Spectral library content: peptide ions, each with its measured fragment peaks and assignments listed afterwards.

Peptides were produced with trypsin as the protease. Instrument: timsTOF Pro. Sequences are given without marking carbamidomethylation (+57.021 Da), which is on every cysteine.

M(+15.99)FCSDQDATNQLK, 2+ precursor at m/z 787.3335
{260.1943, 48} [y2],
{267.1134, 90} [a2],
{295.1068, 61} [b2],
{345.0827, 32},
{363.1102, 31},
{420.2256, 31},
{455.1368, 50} [b3],
{457.1390, 38},
{502.2936, 60} [y4],
{579.6419, 31},
{603.3438, 158} [y5],
{609.1973, 31},
{651.1997, 39},
{657.1959, 65} [b5],
{674.3864, 100} [y6],
{676.3867, 32},
{682.1890, 31},
{699.3171, 34},
{708.2783, 33},
{710.7881, 31},
{713.8058, 33} [y12 2+],
{718.8119, 127},
{726.2747, 31},
{747.8212, 36},
{764.8674, 35},
{769.3604, 33},
{770.8159, 37},
{779.8391, 56},
{789.4062, 82} [y7],
{917.4656, 38} [y8],
{1032.5004, 90} [y9],
{1119.5198, 159} [y10],
{1261.5315, 101} [y11-H2O],
{1279.5533, 334} [y11],
{1508.6650, 439},
{1509.6669, 472},
{1555.6232, 172},
{1573.7458, 112},
{1574.5853, 123},
{1574.6738, 999}
ID confidence: 0.99